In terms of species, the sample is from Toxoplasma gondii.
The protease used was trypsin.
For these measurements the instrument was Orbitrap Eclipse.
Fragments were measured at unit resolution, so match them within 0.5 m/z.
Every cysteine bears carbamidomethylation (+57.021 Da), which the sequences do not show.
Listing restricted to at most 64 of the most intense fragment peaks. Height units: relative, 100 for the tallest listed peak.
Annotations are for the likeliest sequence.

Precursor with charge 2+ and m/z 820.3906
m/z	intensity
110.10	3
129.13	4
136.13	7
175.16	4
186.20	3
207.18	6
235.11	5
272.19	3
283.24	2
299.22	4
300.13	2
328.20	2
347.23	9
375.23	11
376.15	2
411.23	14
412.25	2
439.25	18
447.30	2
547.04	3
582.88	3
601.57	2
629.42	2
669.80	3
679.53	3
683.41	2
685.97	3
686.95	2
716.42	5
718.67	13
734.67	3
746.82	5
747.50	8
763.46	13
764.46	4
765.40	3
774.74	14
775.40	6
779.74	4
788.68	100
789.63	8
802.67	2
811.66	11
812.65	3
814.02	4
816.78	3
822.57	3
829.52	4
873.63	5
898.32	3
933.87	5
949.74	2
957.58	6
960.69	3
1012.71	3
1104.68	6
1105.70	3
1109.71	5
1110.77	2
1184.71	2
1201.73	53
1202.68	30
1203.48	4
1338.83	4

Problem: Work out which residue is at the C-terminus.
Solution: Arginine, i.e. R.

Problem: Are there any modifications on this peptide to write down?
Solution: Yes, it is modified: oxidation on M1.

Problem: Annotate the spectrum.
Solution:
m/z 175.16: y1
m/z 629.42: y5
m/z 716.42: y6
m/z 829.52: y7
m/z 957.58: y8
m/z 1104.68: y9
m/z 1201.73: y10
m/z 601.57: y10^2
m/z 1338.83: y11
m/z 718.67: y12^2
m/z 439.25: b4
m/z 683.41: b6
m/z 1184.71: y10-NH3
m/z 411.23: a4
m/z 811.66: prec-H2O^2
m/z 110.10: imm H
m/z 136.13: imm Y
m/z 1105.70: y9 M+1
m/z 1202.68: y10 M+1

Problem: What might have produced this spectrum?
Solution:
1. M[+15.9949]GPHPFQLSFSYGR (confident, 99%)

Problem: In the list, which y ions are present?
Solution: y1, y5, y6, y7, y8, y9, y10, y11 and y12.

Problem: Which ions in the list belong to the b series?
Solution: b4 and b6.

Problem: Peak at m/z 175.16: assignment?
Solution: You are looking at y1 at m/z 175.16, which corresponds to the last residue (R), charge 1+.